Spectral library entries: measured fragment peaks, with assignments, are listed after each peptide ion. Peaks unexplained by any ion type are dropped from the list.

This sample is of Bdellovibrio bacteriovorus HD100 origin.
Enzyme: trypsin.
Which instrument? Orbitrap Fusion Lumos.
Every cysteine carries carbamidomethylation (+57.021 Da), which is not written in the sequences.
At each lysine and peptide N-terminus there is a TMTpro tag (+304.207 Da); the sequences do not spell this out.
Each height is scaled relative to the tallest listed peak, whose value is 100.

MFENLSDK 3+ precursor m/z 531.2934
120.081 14.07 <immonium F>
203.066 3.33 <internal-SD>
226.082 8.67 <internal-EN-H2O>
244.093 3.89 <internal-EN>
249.123 2.76 <internal-FE-CO>
277.117 6.58 <internal-FE>
305.215 16.06 <intact tag>
391.161 2.44 <internal-FEN>
408.260 10.56 <a1+>
436.255 80.96 <b1+>
451.320 61.04 <y1+>
548.336 3.59 <y2-H2O+>
555.329 12.09 <a2+>
566.347 67.63 <y2+>
583.324 70.61 <b2+>
635.367 6.92 <y3-H2O+>
653.379 75.83 <y3+>
684.372 12.43 <a3+>
712.365 80.22 <b3+>
748.451 2.46 <y4-H2O+>
766.463 5.93 <y4+>
798.414 19.13 <a4+>
809.386 1.95 <b4-NH3+>
826.409 100.00 <b4+>
939.492 2.13 <b5+>
Estimated probability: 0.99